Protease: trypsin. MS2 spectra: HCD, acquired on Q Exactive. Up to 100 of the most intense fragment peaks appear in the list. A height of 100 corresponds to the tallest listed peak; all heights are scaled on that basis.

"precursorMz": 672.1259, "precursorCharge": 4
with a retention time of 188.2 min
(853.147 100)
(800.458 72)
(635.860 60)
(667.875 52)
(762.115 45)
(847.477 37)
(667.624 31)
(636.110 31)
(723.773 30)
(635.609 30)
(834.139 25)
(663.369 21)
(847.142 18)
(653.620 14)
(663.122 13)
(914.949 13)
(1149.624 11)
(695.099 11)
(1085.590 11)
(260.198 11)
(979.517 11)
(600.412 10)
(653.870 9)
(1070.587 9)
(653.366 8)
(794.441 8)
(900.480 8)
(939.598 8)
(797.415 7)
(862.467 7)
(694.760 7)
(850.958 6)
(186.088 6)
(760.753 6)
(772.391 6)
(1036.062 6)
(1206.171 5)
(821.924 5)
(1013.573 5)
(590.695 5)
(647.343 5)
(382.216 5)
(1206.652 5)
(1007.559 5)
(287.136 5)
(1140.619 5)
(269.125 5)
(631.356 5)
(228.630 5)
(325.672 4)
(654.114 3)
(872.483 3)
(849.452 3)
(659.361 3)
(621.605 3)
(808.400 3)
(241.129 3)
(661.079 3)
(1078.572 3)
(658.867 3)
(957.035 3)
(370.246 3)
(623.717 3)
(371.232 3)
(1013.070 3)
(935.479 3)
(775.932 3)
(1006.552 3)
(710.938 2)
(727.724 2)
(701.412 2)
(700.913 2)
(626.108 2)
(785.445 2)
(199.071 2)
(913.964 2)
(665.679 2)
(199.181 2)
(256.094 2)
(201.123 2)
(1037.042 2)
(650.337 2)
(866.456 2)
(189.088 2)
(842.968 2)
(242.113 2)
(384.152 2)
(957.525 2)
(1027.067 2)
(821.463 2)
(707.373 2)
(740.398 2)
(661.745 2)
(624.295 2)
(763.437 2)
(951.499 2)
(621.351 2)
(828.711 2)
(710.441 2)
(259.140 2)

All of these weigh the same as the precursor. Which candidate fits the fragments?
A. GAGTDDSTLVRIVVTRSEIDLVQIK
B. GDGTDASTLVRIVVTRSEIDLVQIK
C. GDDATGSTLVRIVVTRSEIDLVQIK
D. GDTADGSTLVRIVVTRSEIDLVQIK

A fits best.

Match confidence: almost certain
Peak identities: 260.198 y(2) | 600.412 y(5) | 700.913 y(12)++ | 661.079 y(17)+++ | 694.760 y(18)+++ | 723.773 y(19)+++ | 762.115 y(20)+++ | 800.458 y(21)+++ | 834.139 y(22)+++ | 853.147 y(23)+++ | 186.088 b(3) | 287.136 b(4) | 1149.624 b(22)++ | 847.142 b(24)+++ | 370.246 y(3)-H2O | 371.232 y(3)-NH3 | 269.125 b(4)-H2O | 384.152 b(5)-H2O | 1140.619 b(22)-H2O++ | 259.140 a(4) | 667.624 precursor-H2O++++ | 667.875 precursor-NH3++++ | 189.088 internal ST | 201.123 internal VT | 695.099 y(18)+++ M+1 | 701.412 y(12)++ M+1 | 847.477 b(24)+++ M+1